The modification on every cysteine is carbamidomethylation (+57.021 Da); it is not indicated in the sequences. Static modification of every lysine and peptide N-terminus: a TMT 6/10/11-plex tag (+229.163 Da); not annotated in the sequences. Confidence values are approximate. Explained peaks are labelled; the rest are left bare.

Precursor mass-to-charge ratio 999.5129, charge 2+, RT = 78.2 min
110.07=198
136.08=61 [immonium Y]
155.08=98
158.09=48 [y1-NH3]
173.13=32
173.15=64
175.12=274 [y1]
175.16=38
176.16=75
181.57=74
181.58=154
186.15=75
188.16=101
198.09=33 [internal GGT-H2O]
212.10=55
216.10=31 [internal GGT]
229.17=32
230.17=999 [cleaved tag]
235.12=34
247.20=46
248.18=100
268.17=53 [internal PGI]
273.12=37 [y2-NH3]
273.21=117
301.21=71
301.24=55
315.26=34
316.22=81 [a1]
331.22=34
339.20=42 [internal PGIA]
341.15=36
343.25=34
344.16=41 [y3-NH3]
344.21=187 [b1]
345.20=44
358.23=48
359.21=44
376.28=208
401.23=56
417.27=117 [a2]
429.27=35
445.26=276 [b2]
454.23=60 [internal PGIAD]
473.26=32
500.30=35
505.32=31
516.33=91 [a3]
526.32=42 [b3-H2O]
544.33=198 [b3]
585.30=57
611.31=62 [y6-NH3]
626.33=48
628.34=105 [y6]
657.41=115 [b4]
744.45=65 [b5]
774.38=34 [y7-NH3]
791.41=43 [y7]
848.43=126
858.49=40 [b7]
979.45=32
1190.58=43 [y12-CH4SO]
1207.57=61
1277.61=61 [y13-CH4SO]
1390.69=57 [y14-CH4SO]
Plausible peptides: {"NTVLSGGTTM[Oxidation]YPGIADR": 0.50, "NTVLSGGTTM[Oxidation]YPGLADR": 0.50}
Mass alone cannot separate the I and L versions.

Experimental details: The analysed material came from Mus musculus. Sample conditions: strain: C57BL/6J background; material: hippocampus; time: postnatal day 20; extract: total proteome (phospho-enrichment flow-through), high-pH reversed-phase fraction; tmt mix: 5 control and 5 Ndr1/2 double knockout hippocampi; fraction: high-pH fraction 4. Proteins were digested with trypsin. The instrument was Orbitrap Eclipse, and the fragmentation method was HCD.